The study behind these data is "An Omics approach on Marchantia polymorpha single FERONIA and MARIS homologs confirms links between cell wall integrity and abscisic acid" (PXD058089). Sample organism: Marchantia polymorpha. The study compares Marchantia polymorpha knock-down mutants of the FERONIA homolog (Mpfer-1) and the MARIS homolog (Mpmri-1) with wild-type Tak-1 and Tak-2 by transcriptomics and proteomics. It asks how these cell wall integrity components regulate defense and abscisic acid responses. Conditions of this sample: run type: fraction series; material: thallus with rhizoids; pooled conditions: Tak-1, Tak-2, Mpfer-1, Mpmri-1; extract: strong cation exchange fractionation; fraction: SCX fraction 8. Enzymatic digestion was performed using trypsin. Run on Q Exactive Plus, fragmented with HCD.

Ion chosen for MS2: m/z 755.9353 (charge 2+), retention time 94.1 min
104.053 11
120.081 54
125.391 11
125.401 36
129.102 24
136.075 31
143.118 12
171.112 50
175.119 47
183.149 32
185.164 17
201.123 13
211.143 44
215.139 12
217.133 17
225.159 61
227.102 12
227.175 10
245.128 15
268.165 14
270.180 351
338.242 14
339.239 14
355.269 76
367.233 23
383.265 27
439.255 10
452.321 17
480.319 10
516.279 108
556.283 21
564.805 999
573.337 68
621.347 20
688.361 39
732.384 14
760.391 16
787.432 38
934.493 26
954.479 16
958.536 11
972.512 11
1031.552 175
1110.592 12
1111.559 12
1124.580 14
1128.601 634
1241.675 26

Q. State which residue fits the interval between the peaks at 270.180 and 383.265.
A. The spacing of 113.085 matches leucine or isoleucine (L/I), whose residue mass is 113.084.

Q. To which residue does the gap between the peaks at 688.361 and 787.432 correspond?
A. Measured gap 99.071 versus residue mass 99.068: a match to valine (V).

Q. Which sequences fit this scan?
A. LGVLPPFVDAVVER
Estimated probability: 0.99

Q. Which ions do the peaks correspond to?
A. 564.81 = y10++ | 1128.60 = y10 | 270.18 = b3 | 1031.55 = y9 | 516.28 = y9++ | 355.27 = a4 | 573.34 = y5 | 120.08 = immonium F | 171.11 = b2 | 175.12 = y1 | 211.14 = internal LP | 688.36 = y6 | 787.43 = y7 | 183.15 = internal LP-CO | 383.27 = b4 | 934.49 = y8 | 1241.68 = y11 | 367.23 = internal GVLP | 621.35 = y11++ | 452.32 = a5 | 217.13 = internal PF-CO | 245.13 = internal PF | 1110.59 = y10-H2O | 143.12 = a2 | 480.32 = b5

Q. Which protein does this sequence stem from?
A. Fe2OG dioxygenase domain-containing protein (Mp_5g06530, A0AAF6BFL5), residues 181 to 194.

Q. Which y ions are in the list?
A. y1, y5, y6, y7, y8, y9, y10 and y11.